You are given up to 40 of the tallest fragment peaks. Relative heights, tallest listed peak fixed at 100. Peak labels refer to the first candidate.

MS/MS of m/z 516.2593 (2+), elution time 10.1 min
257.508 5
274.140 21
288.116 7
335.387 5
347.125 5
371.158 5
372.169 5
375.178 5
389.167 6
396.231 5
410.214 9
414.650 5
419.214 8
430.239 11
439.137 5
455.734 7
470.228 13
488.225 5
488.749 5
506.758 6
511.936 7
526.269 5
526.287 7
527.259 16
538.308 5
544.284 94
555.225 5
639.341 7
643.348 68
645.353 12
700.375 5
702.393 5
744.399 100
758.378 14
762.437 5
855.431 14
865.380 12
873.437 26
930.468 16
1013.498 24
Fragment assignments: {"744.399": "y8+", "873.437": "y9+", "930.468": "y10+", "288.116": "b3+", "855.431": "y9-H2O+", "470.228": "b10-NH3++"}
Sequences that fit:
1. TGERDAAAIAG	strong, 90%
Modifications: none
Error: -0.3 ppm
Explained intensity: 30%
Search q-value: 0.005
From protein: Nitrogen regulatory protein P-II (glnC, A0A0H3C637)
Location: 104-114
Order taken from the database: R4-G11

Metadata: The sample was prepared from Caulobacter vibrioides NA1000. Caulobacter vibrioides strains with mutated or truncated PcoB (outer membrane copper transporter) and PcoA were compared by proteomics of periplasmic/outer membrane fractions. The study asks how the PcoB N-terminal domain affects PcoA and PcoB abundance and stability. Conditions of this sample: strain: NA1000; medium: PYE. Proteins were proteolysed with trypsin. The experiment used timsTOF Pro as its mass spectrometer.